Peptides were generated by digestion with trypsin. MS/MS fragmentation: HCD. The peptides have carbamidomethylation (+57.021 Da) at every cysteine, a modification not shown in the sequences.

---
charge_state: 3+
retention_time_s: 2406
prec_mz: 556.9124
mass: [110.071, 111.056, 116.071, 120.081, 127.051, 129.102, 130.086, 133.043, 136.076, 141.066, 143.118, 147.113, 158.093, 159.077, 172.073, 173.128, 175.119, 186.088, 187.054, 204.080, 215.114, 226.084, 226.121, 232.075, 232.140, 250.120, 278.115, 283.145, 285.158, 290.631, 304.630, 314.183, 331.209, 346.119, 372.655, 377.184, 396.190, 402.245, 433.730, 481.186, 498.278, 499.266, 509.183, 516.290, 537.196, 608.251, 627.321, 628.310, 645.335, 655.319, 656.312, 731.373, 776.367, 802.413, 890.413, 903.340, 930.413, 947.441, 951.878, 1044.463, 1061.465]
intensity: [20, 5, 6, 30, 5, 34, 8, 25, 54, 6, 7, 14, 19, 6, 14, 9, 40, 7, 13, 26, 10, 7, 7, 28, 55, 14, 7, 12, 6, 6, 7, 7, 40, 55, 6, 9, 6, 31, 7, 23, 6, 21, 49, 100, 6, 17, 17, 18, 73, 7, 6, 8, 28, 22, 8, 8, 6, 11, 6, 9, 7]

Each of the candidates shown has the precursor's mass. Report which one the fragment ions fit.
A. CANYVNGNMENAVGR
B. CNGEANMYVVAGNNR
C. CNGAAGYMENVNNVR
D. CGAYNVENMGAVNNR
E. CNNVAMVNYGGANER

Select A (CANYVNGNMENAVGR). Matched b and y ions stand at 14 for A, 1 for B, 1 for C, 1 for D and 1 for E.

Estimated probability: 0.99
Peak labels:
175.12	y1 +R
232.14	y2 +G
331.21	y3 +V
402.25	y4 +A
516.29	y5 +N
645.34	y6 +E
776.37	y7 +M
890.41	y8 +N
947.44	y9 +G
1061.47	y10 +N
232.08	b2 +CA
346.12	b3 +N
509.18	b4 +Y
608.25	b5 +V
158.09	y1-NH3
215.11	y2-NH3
314.18	y3-NH3
499.27	y5-NH3
627.32	y6-H2O
628.31	y6-NH3
930.41	y9-NH3
1044.46	y10-NH3
133.04	a1
204.08	a2
481.19	a4
172.07	NG internal
186.09	AN internal
250.12	NY-CO internal
278.12	NY internal
285.16	NAV internal
377.18	NYV internal
136.08	immonium Y